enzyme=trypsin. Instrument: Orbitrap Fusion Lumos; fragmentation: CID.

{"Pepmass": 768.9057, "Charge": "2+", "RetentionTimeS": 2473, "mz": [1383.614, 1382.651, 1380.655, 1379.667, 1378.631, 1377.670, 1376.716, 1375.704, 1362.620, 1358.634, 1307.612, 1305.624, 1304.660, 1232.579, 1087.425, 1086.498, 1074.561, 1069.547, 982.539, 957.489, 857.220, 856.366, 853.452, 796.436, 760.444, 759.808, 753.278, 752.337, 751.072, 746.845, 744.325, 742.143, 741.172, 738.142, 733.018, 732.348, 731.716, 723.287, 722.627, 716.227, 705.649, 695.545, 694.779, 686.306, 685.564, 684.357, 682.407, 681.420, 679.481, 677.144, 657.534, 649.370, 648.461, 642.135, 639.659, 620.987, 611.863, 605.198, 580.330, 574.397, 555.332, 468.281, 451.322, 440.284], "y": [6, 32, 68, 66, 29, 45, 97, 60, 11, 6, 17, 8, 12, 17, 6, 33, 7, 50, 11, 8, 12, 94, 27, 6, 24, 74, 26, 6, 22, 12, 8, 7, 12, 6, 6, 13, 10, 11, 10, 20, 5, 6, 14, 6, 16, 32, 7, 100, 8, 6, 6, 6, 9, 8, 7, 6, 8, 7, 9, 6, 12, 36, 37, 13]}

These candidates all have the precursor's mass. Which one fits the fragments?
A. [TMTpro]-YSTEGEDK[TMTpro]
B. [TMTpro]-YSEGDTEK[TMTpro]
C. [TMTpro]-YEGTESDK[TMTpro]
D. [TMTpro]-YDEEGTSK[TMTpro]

B. b and y ions matched: 5 for A, 9 for B, 4 for C and 4 for D.

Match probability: 99%
Ions assigned: 451.322 is y1 | 681.420 is y3 | 796.436 is y4 | 853.452 is y5 | 982.539 is y6 | 1069.547 is y7 | 468.281 is b1 | 555.332 is b2 | 684.357 is b3 | 957.489 is b6 | 1086.498 is b7 | 440.284 is a1